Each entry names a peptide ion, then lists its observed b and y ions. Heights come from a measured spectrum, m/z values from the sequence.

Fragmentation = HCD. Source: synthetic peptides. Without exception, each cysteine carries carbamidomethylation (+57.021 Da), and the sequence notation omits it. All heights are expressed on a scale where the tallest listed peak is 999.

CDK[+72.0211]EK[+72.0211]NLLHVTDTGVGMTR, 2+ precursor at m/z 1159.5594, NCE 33
175.119 153 y1
276.167 38 y2
407.207 33 y3
464.229 180 y4
587.288 44 y11^2
620.318 149 y6
721.366 749 y7
757.393 59 y14^2
836.393 130 y8
857.451 73 y15^2
921.973 40 y16^2
937.441 662 y9
1022.031 103 y17^2
1036.509 555 y10
1173.568 999 y11
1286.652 507 y12
1399.736 175 y13
1513.779 241 y14
1713.895 84 y15
1842.938 38 y16

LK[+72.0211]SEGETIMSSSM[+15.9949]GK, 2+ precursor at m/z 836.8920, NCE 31
147.113 105 y1
204.134 96 y2
314.207 999 b2
351.170 59 y3
401.239 334 b3
438.202 203 y4
525.234 217 y5
530.282 56 b4
587.304 20 b5
612.266 378 y6
716.346 43 b6
743.306 326 y7
780.350 52 y14^2
856.390 109 y8
957.438 186 y9
1086.481 35 y10
1143.502 190 y11
1272.545 141 y12
1359.577 366 y13

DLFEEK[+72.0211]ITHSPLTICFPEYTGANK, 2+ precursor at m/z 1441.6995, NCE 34
147.113 174 y1
229.118 335 b2
261.156 492 y2
332.193 252 y3
376.187 276 b3
389.214 725 y4
490.262 637 y5
505.229 336 b4
634.272 159 b5
653.325 530 y6
834.388 422 b6
879.421 999 y8
1026.489 199 y9
1197.072 199 b19^2
1272.611 302 b10

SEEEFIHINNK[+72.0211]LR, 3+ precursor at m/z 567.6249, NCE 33
175.119 188 y1
217.082 635 b2
288.203 93 y2
346.124 59 b3
475.167 11 b4
483.778 938 y7^2
488.319 90 y3
540.320 167 y8^2
602.362 159 y4
613.854 184 y9^2
622.235 8 b5
678.375 151 y10^2
716.405 887 y5
742.896 348 y11^2
807.418 39 y12^2
829.489 916 y6
966.548 999 y7
1079.632 158 y8
1226.700 55 y9
1355.743 8 y10

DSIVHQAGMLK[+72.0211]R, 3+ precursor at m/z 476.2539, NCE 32
188.121 9 y2^2
203.066 437 b2
244.663 91 y3^2
276.642 6 b5^2
310.183 75 y4^2
316.150 62 b3
338.694 16 y5^2
340.672 26 b6^2
374.213 9 y6^2
375.235 435 y2
376.190 22 b7^2
404.701 12 b8^2
415.219 18 b4
438.242 16 y7^2
488.319 669 y3
506.771 999 y8^2
552.278 46 b5
556.306 588 y9^2
612.848 341 y10^2
619.360 260 y4
626.821 3 b11^2
656.364 109 y11^2
676.381 569 y5
680.336 51 b6
747.418 588 y6
751.373 24 b7
808.395 118 b8
875.477 745 y7
939.435 20 b9
1012.536 71 y8
1052.519 4 b10
1111.604 13 y9

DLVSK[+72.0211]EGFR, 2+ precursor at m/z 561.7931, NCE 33
175.119 79 y1
229.118 469 b2
322.187 20 y2
328.187 42 b3
354.687 30 y5^2
379.209 129 y3
398.203 29 y6^2
415.219 11 b4
447.738 38 y7^2
508.251 180 y4
708.367 173 y5
795.400 999 y6
894.468 471 y7
948.467 14 b8

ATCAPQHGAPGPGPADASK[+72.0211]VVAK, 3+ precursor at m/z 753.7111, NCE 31
147.113 449 y1
159.113 5 y3^2
173.092 466 b2
218.150 315 y2
317.218 266 y3
333.123 11 b3
383.669 69 b7^2
387.740 11 y7^2
404.160 9 b4
412.179 13 b8^2
416.287 157 y4
524.735 104 b11^2
529.298 881 y10^2
557.809 72 y11^2
606.335 725 y12^2
616.403 93 y5
629.271 34 b6
634.846 68 y13^2
683.372 999 y14^2
703.435 313 y6
718.891 18 y15^2
747.402 15 y16^2
774.472 263 y7
815.931 114 y17^2
823.352 152 b8
879.960 3 y18^2
889.499 460 y8
928.487 323 y19^2
960.536 208 y9
964.005 176 y20^2
1044.021 12 y21^2
1048.463 26 b11
1057.589 554 y10
1114.610 208 y11
1145.516 9 b12
1202.537 16 b13
1211.663 153 y12
1268.684 144 y13
1365.737 216 y14
1370.627 8 b15
1630.855 3 y17